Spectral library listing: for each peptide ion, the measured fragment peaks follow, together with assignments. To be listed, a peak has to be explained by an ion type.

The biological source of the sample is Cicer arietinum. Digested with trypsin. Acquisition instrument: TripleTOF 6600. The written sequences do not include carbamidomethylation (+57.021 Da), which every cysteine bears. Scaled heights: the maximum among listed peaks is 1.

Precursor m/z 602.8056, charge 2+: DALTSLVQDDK
m/z 147.115 I 0.22 <y1>
m/z 159.079 I 0.44 <a2>
m/z 187.072 I 0.66 <b2>
m/z 300.158 I 0.33 <b3>
m/z 401.204 I 0.28 <b4>
m/z 505.226 I 0.28 <y4>
m/z 717.380 I 0.44 <y6>
m/z 804.412 I 0.88 <y7>
m/z 905.458 I 1.00 <y8>
m/z 1018.537 I 0.09 <y9>
Conf.: high, 99%

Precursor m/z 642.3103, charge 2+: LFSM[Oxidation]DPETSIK
m/z 147.114 I 0.12 <y1>
m/z 233.164 I 0.25 <a2>
m/z 448.270 I 0.12 <y4>
m/z 674.371 I 1.00 <y6>
m/z 789.390 I 0.13 <y7>
m/z 936.432 I 0.13 <y8>
m/z 959.459 I 0.44 <y9-CH4SO>
m/z 1023.456 I 0.44 <y9>
m/z 1170.538 I 0.19 <y10>
Conf.: high, 99%